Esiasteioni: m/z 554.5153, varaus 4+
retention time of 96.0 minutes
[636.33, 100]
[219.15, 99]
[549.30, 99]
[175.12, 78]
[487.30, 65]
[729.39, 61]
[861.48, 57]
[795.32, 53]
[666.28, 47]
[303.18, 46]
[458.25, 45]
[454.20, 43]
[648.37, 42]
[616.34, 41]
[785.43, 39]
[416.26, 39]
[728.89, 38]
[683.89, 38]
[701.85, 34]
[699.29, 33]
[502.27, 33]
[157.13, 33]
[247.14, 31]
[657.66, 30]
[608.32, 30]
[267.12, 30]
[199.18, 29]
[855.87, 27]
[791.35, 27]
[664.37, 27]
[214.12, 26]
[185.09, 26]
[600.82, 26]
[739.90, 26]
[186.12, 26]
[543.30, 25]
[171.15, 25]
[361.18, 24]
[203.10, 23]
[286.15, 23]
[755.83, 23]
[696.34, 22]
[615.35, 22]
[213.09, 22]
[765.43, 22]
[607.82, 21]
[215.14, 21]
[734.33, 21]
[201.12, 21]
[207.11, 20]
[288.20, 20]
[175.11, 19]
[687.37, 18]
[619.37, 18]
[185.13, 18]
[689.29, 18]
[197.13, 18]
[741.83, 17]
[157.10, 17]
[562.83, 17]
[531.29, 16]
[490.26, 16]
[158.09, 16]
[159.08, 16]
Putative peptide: EDARPDEMADRELAEALQR, very strong
Modified residues: none
Calculated mass: 2214.0335 Da
Precursor error: -0.6 ppm
Explained intensity: 37%
Bonds covered: 10 of 18
Source protein: DNA-damage inducible protein 2 (DDI2, A0A671WG76)
Position in protein: 405-423
Taxon: Sparus aurata
Order not shown by the fragments: E1-D2, A3-E7, R11-A14
Annotation: 158.09 (y_1-NH3), 175.12 (y_1), 286.15 (y_2-NH3), 303.18 (y_2), 416.26 (y_3), 454.20 (b_4-H2O), 487.30 (y_4), 543.30 (y_9(2+)), 600.82 (y_10(2+)), 616.34 (y_5), 636.33 (y_11(2+)), 657.66 (y_17(3+)), 666.28 (b_6-H2O), 699.29 (b_12-H2O(2+)), 701.85 (y_12(2+)), 755.83 (b_13-H2O(2+)), 791.35 (b_14-H2O(2+)), 795.32 (b_7-H2O), 855.87 (b_15-H2O(2+))

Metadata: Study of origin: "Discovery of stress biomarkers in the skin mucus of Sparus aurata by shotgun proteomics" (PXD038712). Sample species: Sparus aurata. The sample: material: skin mucus; treatment: hypoxia. Cleaved with trypsin. Tandem mass spectra were obtained on Q Exactive.